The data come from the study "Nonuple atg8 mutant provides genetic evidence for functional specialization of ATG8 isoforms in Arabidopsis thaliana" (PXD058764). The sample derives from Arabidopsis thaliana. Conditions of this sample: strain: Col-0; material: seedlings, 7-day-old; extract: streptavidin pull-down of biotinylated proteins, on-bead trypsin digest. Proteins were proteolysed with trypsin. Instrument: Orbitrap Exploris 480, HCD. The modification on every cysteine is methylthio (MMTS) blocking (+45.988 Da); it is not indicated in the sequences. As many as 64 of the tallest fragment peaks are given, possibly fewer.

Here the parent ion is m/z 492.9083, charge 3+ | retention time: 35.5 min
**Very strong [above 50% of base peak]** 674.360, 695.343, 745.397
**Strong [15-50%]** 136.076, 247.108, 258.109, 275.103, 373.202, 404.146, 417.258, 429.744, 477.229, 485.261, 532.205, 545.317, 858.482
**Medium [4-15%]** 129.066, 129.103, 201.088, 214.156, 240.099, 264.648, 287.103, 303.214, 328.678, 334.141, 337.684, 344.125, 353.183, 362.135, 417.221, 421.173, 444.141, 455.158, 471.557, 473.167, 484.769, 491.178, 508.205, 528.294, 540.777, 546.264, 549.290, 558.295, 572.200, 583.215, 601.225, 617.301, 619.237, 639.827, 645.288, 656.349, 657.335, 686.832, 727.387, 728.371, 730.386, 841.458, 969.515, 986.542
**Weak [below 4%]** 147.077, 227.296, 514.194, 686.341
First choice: SQ(-17.03)YEQLAEQNRK
How sure: likely, 75%
Peak identities: y1-H2O 129.103, Y immonium 136.076, internal AE 201.088, internal EQ-H2O 240.099, internal Q(-17.03)Y-CO 247.108, internal EQ 258.109, y4-NH3 2+ 264.648, internal Q(-17.03)Y 275.103, y2 303.214, y5-H2O 2+ 328.678, a3 334.141, y5 2+ 337.684, b3-H2O 344.125, b3 362.135, y6 2+ 373.202, internal Q(-17.03)YE 404.146, y3 417.258, internal YEQ 421.173, y7 2+ 429.744, b4-H2O 473.167, y8-H2O 2+ 484.769, y8-NH3 2+ 485.261, b4 491.178, y4-NH3 528.294, internal Q(-17.03)YEQ 532.205, y4 545.317, y9-H2O 2+ 549.290, y9 2+ 558.295, b5-H2O 601.225, b5 619.237, y10 2+ 639.827, y5-H2O 656.349, y5-NH3 657.335, y5 674.360, y11-H2O 2+ 686.341, y11-NH3 2+ 686.832, y11 2+ 695.343, y6-H2O 727.387, y6-NH3 728.371, y6 745.397, y7-NH3 841.458, y7 858.482, y8-NH3 969.515, y8 986.542